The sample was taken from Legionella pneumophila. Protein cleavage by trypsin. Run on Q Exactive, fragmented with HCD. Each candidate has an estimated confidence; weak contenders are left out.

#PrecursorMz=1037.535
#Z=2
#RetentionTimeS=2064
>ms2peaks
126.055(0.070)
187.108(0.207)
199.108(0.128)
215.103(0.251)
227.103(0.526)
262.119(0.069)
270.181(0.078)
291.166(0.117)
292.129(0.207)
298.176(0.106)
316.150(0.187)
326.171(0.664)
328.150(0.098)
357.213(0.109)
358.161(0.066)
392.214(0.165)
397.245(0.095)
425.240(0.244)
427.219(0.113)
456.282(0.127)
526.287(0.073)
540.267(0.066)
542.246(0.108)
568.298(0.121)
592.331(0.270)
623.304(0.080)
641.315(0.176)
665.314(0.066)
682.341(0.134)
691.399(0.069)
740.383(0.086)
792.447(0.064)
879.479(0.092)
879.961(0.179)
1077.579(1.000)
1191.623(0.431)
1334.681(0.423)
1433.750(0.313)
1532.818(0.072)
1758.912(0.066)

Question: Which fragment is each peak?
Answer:
y3 +GSK: 291.166
y4 +T: 392.214
y6 +SL: 592.331
y7 +V: 691.399
y8 +T: 792.447
y9 +S: 879.479
y11 +PT: 1077.579
y12 +N: 1191.623
y13 +E(me): 1334.681
y14 +V: 1433.750
y15 +V: 1532.818
y17 +PE: 1758.912
y17^2: 879.961
b2 +DV: 215.103
b3 +T: 316.150
b5 +PE: 542.246
b6 +V: 641.315
b7 +V: 740.383
b6-H2O: 623.304
a2: 187.108
int(TP): 199.108
int(PE): 227.103
int(VTP): 298.176
int(PEV): 326.171
int(TPE): 328.150
int(PEVV): 425.240
int(VTPE): 427.219
int(PEVVE(me)): 568.298
int(PEVVE(me)N): 682.341

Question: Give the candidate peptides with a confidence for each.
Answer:
1. DVTPEVVE(me)NPTSTVSLTGSK (prob. 90%)

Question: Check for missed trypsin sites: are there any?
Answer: No site was missed.

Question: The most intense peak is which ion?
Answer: The peak at m/z 1077.579 is y11: the last 11 residues (PTSTVSLTGSK), charge 1+.